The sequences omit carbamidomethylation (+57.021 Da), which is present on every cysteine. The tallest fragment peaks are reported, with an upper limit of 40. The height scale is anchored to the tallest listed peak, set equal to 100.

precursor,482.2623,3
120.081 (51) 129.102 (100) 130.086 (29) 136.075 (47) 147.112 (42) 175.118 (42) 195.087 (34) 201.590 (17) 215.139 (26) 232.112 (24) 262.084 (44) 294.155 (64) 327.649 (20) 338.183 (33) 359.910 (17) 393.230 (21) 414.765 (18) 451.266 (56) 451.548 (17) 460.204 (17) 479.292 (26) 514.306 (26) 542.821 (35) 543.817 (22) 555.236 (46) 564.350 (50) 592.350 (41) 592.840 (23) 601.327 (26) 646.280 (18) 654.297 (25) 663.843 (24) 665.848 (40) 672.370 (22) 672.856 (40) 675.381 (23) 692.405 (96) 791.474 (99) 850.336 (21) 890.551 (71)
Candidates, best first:
1. TCVGHVVQLLYR (confidence 99%)
Modifications: only the fixed ones; Chemical formula: C64H105N19O17S; Monoisotopic mass: 1443.7657 Da; Mass error: -0.4 ppm; Matched intensity: 60%; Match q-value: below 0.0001; From protein: Regulation of longevity by E3 ubiquitin-protein ligase (rle-1, O45962); Position in protein: 235-246; Neutral mass: 1443.765 Da
Peak annotations: imm. Y at 136.075, y1 at 175.118, internal GH at 195.087, b2 at 262.084, internal VGH at 294.155, b6(2+) at 327.649, y2 at 338.183, y3 at 451.266, y8(2+) at 514.306, y9(2+) at 542.821, b5 at 555.236, y4 at 564.350, y10(2+) at 592.350, b6 at 654.297, y11-NH3(2+) at 663.843, y11(2+) at 672.370, y5-NH3 at 675.381, y5 at 692.405, y6 at 791.474, y7 at 890.551

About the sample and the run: Taxon: Caenorhabditis elegans. Recorded for this sample: material: embryos; treatment: heat stress (26 °C); extract: GFP-Trap immunoprecipitation. The proteins were cleaved with trypsin. Measured on Orbitrap Exploris 480 (HCD).